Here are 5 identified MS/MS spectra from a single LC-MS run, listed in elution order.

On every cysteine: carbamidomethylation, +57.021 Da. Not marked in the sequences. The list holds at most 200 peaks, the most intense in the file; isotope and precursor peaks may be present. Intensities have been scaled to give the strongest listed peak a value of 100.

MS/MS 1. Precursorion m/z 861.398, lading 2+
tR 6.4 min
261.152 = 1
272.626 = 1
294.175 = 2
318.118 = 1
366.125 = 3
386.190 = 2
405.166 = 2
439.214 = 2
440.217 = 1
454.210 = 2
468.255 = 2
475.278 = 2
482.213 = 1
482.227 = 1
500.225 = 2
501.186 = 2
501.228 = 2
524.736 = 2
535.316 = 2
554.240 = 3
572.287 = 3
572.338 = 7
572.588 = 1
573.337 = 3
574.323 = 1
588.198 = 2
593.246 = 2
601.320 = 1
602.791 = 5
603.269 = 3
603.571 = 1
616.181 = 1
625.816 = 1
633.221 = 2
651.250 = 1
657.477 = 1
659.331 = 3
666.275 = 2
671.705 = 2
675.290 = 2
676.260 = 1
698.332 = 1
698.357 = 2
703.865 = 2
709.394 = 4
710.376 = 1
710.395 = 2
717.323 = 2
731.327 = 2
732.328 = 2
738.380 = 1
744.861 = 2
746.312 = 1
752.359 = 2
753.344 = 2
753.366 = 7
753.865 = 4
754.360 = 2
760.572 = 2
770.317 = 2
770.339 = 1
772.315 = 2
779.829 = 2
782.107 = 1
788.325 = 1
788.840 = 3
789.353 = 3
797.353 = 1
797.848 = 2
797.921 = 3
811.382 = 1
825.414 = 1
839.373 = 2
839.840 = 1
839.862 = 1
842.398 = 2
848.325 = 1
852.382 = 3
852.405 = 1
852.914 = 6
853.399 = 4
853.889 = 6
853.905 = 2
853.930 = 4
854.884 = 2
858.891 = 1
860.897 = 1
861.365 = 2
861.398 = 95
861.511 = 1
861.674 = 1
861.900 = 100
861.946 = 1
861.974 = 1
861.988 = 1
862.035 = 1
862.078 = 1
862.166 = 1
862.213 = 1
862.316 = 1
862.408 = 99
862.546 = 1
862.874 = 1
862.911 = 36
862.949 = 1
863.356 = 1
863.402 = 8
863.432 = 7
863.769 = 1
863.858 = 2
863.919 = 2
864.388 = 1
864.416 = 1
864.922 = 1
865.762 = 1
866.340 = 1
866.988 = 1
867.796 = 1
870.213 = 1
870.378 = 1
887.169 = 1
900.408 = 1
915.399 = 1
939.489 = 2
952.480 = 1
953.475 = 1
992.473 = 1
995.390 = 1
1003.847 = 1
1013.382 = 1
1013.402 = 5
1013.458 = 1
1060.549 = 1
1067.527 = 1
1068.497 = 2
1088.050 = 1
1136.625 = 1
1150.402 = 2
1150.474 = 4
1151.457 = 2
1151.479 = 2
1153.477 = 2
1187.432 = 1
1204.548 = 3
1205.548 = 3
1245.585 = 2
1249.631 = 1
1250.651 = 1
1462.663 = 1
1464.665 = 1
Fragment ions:
261.152	y2
405.166	b4
475.278	y4
500.225	b5-H2O
572.338	y5
573.337	y5 isotope
602.791	y10++
659.331	y11++
666.275	b12-NH3++
709.394	y6
710.395	y6 isotope
731.327	b13++
744.861	y13-NH3++
753.366	y13++
753.865	y13++ isotope
754.360	y13++ 2nd isotope
770.339	b7
779.829	b14-NH3++
852.405	parent-H2O++
861.398	parent++
861.900	parent++ isotope
952.480	y8
953.475	y8 isotope
995.390	b9-H2O
1013.402	b9
1067.527	y9
1150.474	b10
1151.479	b10 isotope
1204.548	y10
1205.548	y10 isotope
Best candidate: TDTSLHDQDHPTLNK - almost certain, 99%
Intensity explained: 46%

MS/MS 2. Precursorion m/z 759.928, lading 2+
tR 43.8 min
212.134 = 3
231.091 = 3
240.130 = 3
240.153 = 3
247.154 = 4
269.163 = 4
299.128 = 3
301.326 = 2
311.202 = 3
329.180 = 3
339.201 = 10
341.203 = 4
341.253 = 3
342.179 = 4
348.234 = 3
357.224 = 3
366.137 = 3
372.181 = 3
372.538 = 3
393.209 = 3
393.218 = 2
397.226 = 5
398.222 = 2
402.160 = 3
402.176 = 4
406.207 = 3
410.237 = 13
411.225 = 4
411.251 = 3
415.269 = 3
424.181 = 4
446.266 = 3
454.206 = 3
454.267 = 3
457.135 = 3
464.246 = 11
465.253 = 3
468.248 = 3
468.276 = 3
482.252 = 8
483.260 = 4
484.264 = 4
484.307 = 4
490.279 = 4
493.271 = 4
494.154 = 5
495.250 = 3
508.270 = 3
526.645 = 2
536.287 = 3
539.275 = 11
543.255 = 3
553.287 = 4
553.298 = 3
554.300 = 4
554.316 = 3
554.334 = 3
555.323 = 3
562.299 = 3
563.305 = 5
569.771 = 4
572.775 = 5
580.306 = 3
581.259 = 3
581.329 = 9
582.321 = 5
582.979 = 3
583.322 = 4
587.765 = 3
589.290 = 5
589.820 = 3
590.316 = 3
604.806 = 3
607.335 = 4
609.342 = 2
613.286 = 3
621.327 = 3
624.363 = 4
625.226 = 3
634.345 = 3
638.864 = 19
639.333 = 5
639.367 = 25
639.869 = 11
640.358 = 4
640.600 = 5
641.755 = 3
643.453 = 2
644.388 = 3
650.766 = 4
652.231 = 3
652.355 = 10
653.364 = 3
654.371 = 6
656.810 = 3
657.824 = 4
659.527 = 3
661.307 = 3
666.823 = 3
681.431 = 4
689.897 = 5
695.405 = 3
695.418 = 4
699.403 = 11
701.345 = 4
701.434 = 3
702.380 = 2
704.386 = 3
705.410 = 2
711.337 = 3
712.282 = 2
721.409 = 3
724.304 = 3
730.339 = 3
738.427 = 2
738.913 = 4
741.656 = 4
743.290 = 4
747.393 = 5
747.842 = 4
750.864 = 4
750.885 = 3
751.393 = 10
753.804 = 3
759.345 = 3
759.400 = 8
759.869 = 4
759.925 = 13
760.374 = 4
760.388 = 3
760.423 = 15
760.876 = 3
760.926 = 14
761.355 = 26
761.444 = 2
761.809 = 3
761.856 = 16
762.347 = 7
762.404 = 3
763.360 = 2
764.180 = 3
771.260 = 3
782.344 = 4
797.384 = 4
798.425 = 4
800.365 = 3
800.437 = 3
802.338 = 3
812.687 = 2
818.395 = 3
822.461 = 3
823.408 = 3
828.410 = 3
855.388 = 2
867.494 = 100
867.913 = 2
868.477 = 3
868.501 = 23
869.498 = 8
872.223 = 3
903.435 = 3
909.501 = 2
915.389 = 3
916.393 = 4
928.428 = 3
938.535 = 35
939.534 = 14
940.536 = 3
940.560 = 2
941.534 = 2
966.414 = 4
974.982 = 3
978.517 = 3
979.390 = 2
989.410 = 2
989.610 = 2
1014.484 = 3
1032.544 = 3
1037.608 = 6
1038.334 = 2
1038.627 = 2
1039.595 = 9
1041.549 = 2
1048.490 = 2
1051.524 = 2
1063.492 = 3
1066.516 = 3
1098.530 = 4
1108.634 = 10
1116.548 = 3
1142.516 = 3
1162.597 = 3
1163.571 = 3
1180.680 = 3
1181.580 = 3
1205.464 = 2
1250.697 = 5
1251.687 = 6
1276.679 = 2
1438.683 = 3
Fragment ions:
240.130	int PAA
339.201	int PAAV
393.209	b4-H2O
410.237	int PAAVA
411.225	b4
446.266	y4
464.246	b5-H2O
465.253	b5-H2O isotope
468.276	int PVSLA
482.252	b5
563.305	b6-H2O
581.329	b6
624.363	y6-H2O
634.345	b7-H2O
638.864	y14++
639.367	y14++ isotope
639.869	y14++ 2nd isotope
652.355	b7
695.418	y15++
699.403	y7
759.925	parent++
760.423	parent++ isotope
760.926	parent++ 2nd isotope
867.494	y9
868.501	y9 isotope
869.498	y9 2nd isotope
938.535	y10
939.534	y10 isotope
940.536	y10 2nd isotope
941.534	y10 3rd isotope
1037.608	y11
1108.634	y12
Best candidate: ELPAAVAPAGPVSLAR - highly likely, 90%
Intensity explained: 40%

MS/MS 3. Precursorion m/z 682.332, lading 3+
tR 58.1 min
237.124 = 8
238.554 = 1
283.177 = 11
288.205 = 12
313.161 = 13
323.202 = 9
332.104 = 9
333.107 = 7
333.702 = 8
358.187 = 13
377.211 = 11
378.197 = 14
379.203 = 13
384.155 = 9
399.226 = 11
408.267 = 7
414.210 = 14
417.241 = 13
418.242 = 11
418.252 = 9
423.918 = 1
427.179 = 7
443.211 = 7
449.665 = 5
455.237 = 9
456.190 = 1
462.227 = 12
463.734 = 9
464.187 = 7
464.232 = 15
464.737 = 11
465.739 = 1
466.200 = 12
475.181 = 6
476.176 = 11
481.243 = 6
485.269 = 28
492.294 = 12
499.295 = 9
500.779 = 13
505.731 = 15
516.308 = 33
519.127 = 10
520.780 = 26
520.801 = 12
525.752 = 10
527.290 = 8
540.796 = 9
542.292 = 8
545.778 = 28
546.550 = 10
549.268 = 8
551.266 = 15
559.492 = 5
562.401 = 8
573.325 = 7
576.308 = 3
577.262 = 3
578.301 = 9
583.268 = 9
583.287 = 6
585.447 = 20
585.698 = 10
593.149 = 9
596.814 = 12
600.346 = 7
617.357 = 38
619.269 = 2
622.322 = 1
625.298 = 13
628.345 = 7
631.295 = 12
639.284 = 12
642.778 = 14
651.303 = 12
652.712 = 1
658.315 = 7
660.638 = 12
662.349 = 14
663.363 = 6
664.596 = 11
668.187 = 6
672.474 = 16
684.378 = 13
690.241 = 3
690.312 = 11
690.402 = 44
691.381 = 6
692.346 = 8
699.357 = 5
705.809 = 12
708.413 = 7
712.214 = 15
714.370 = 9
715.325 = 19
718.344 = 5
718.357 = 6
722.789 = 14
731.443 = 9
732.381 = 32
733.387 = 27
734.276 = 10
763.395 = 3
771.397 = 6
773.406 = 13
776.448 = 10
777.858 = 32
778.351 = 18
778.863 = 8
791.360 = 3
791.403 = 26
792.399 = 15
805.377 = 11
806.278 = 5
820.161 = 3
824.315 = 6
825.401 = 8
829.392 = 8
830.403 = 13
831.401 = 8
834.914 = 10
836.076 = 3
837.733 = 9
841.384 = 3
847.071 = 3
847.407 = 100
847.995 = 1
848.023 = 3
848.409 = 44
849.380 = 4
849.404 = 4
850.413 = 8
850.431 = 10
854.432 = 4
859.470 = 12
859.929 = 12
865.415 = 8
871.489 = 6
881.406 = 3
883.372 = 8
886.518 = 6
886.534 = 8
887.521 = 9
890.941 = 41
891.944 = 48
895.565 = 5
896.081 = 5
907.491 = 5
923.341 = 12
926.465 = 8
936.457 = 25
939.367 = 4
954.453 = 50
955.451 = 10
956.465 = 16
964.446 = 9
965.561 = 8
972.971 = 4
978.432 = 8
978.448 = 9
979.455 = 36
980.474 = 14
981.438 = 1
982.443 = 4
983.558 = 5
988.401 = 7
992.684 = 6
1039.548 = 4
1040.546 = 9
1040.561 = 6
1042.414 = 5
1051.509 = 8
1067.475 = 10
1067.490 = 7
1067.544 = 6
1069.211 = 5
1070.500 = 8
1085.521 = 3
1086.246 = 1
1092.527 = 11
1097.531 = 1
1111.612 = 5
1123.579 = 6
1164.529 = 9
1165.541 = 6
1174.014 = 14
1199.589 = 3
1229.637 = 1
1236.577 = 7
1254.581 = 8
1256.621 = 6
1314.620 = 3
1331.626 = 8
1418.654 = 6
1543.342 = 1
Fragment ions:
237.124	a2
332.104	int DDT
378.197	b3
399.226	y3-H2O
414.210	int IHY
417.241	y3
464.187	int HYY
475.181	int LMDD
516.308	y4
527.290	int YIIH
600.346	a5
617.357	y5
628.345	b5
705.809	b11-H2O++
714.370	y6-H2O
732.381	y6
733.387	y6 isotope
777.858	y12++
791.403	b6
792.399	b6 isotope
825.401	y13-H2O++
829.392	y7-H2O
847.407	y7
848.409	y7 isotope
890.941	y14++
926.465	a7
936.457	b7-H2O
954.453	b7
955.451	b7 isotope
978.448	y8
1039.548	a8
1067.544	b8
1236.577	y10-H2O
1254.581	y10
Best candidate: TYIIHYYLMDDTVEIR - almost certain, 99%
Intensity explained: 31%

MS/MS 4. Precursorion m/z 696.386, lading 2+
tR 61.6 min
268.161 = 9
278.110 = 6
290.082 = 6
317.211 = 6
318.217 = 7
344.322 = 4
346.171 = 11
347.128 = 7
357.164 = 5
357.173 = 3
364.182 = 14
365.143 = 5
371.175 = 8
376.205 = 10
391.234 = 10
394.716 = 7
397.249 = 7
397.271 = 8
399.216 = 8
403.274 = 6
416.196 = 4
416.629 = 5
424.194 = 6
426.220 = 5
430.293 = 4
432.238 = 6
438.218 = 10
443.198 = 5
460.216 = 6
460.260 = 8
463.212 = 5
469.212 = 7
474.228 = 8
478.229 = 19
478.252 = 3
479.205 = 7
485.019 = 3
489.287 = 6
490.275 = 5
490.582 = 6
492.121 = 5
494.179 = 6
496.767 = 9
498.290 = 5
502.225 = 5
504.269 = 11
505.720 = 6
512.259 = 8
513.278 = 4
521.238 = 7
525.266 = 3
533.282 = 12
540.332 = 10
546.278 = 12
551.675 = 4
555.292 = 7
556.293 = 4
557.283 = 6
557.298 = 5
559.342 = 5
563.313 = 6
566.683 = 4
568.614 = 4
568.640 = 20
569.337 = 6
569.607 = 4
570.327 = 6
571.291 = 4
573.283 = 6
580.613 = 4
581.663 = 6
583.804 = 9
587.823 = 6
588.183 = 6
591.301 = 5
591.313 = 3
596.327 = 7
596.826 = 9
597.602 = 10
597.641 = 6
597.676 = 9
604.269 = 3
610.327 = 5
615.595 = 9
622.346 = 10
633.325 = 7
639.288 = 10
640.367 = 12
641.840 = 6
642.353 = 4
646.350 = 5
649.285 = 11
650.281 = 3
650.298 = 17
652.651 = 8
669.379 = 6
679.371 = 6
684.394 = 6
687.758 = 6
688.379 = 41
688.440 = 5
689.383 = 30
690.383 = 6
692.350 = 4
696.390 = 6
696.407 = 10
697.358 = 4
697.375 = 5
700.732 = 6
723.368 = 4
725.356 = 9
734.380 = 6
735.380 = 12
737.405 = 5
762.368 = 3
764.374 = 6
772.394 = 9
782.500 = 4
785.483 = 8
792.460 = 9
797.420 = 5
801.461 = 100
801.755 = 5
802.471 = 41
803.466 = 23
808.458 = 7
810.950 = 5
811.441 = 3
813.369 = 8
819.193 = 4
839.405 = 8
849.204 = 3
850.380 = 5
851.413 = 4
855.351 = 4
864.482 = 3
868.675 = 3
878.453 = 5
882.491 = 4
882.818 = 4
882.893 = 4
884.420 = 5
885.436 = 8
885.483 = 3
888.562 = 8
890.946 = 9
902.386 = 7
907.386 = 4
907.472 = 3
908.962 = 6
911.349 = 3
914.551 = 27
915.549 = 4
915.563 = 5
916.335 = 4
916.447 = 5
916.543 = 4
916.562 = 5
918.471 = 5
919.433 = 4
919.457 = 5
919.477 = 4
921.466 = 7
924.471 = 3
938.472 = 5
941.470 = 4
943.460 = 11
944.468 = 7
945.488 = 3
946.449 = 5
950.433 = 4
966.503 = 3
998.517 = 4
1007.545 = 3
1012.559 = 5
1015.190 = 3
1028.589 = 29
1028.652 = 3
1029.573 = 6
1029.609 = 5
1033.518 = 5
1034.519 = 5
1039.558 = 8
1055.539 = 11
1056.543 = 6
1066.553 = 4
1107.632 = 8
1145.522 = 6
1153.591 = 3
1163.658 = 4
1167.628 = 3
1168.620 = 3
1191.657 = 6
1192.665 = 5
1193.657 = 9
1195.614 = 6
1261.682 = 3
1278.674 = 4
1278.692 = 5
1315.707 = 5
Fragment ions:
317.211	y3
346.171	b3-H2O
364.182	b3
365.143	int SYN
430.293	y4
460.216	b4-H2O
478.229	b4
559.342	y5
563.313	a5
587.823	y10-NH3++
591.313	b5
596.327	y10++
596.826	y10++ isotope
688.379	y6
689.383	y6 isotope
690.383	y6 2nd isotope
696.390	parent++
801.461	y7
802.471	y7 isotope
914.551	y8
915.549	y8 isotope
1028.589	y9
1191.657	y10
1192.665	y10 isotope
1278.674	y11
Best candidate: LSYNIIEEIAVK - highly likely, 90%
Intensity explained: 27%

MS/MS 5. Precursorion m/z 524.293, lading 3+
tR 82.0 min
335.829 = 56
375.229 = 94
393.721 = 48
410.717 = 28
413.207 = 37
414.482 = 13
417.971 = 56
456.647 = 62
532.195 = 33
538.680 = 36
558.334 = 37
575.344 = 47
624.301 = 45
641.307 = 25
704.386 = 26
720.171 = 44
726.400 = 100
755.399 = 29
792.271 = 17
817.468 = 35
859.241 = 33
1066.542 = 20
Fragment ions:
375.229	y3
575.344	y5
641.307	b6
704.386	y6
817.468	y7
Best candidate: LPLSDDLLESLLSR - highly likely, 90%
Intensity explained: 25%

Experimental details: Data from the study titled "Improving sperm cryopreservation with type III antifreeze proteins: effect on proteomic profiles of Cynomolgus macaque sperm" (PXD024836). The sample: organism: Macaca fascicularis; material: sperm. For digestion, trypsin was used. For these measurements the instrument was timsTOF Pro.